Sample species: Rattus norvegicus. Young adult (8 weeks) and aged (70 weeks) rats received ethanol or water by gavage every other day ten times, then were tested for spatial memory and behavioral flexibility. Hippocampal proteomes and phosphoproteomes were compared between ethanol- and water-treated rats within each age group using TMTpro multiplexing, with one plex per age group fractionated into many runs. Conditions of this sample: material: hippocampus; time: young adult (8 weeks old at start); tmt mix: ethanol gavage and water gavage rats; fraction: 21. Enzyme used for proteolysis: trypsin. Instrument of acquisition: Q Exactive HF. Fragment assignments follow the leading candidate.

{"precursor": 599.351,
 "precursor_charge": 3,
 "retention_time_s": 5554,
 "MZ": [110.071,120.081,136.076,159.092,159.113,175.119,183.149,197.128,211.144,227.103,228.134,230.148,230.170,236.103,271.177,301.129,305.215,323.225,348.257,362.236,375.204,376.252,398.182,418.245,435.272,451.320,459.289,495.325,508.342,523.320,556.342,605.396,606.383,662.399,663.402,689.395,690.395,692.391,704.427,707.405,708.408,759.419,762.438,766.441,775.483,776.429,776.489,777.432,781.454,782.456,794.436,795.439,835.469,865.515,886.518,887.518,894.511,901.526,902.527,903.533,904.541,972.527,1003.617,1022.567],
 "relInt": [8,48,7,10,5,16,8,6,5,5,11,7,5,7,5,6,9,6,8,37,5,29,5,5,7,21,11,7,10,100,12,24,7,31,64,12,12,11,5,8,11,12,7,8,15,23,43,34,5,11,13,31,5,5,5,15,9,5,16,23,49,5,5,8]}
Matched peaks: y1 = 175.119 | y3 = 435.272 | y6 = 662.399 | y7 = 775.483 | y8 = 903.533 | b1 = 376.252 | b2 = 523.320 | b4 = 707.405 | b5 = 794.436 | y2-NH3 = 271.177 | y3-NH3 = 418.245 | y8-NH3 = 886.518 | b4-H2O = 689.395 | b5-H2O = 776.429 | a1 = 348.257 | a2 = 495.325 | a5 = 766.441 | int(IGG) = 228.134 | int(GGLF) = 375.204 | immonium F = 120.081 | whole tag = 305.215
Best match: [TMTpro]-AFPSSVQIGGLFIR, 0.99
PTMs: a TMTpro tag on the N-terminus
Calculated mass: 1795.0317 Da
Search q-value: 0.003
Protein match: Glutamate receptor 4 (Gria4, P19493)
Residues: 22-35
Taxon: Rattus norvegicus
Measured neutral mass: 1795.031 Da
Termini: one end was not made by the enzyme
Order not fixed by the main ion series: P3-S4, G9-L11, F12-I13